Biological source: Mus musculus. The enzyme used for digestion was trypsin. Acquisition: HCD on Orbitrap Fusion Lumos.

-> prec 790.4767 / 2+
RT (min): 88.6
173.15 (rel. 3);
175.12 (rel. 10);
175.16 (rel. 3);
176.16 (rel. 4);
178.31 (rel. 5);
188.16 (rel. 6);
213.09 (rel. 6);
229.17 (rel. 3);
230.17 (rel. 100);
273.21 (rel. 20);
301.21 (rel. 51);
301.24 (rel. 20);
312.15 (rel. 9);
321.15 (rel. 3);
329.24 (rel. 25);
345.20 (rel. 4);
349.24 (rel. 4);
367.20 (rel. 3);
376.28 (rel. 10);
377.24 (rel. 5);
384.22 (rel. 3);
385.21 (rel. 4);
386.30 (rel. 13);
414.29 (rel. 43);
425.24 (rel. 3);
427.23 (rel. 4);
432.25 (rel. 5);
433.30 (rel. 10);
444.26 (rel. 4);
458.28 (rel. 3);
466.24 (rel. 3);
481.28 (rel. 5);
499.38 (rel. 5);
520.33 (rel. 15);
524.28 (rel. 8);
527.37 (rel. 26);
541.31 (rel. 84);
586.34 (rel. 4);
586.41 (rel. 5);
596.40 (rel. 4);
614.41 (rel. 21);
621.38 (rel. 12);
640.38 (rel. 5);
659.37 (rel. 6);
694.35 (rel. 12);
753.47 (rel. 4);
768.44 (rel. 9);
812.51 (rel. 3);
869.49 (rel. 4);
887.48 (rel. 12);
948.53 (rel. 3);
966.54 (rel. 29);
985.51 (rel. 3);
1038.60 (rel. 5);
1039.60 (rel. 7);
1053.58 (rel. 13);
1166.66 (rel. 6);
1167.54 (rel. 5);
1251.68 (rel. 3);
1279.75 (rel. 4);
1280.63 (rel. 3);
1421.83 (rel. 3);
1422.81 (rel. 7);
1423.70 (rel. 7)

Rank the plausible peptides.
(+229.16)-ALLSPTFTSGK(+229.16) [near certain]

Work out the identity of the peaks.
230.17	whole tag
273.21	a1
301.21	b1
376.28	y1
386.30	a2
414.29	b2
433.30	y2
499.38	a3
520.33	y3
527.37	b3
586.41	a4
596.40	b4-H2O
614.41	b4
621.38	y4
768.44	y5
812.51	b6
869.49	y6
948.53	y7-H2O
966.54	y7
1053.58	y8
1166.66	y9
1279.75	y10
Another precursor seems to contribute: (+229.16)-AIMNLDVEQYR, 2+, precursor 790.92. Ions: y1 175.12, y3 466.24, b4 659.37, y5 694.35, b6 887.48, y9 1167.54, y10 1280.63